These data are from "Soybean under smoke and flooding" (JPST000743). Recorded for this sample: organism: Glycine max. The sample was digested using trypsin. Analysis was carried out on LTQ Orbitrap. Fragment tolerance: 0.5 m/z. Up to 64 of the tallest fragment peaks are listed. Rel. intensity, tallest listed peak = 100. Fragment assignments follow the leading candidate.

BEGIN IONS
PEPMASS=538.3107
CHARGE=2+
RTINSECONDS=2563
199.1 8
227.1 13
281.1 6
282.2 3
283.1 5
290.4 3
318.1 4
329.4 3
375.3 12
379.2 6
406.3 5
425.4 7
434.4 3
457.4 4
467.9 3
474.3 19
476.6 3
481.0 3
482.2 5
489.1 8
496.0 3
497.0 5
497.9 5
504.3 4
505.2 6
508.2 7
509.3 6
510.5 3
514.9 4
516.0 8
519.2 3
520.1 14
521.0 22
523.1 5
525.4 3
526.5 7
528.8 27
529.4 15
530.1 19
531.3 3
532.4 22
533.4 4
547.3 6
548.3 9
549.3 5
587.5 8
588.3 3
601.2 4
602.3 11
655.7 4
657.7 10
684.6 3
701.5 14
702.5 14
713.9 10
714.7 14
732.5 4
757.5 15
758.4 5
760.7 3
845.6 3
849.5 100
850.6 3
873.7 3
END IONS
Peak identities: y3 375.3 | y4 474.3 | y5 587.5 | y6 702.5 | y7 849.5 | b2 227.1 | b5 602.3 | b6 701.5 | a2 199.1 | parent-18^2 529.4 | y5 isotope 588.3 | y7 isotope 850.6
Candidate: ILFDIVNNK
Assignment confidence: 99%
Modifications: none
Formula: C50H82N12O14
Calculated monoisotopic mass: 1074.6073 Da
Error: -0.5 ppm
Bonds covered: 5 of 8
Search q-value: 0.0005
Measured neutral mass: 1074.607 Da
Residues whose order the peaks leave open: N7-K9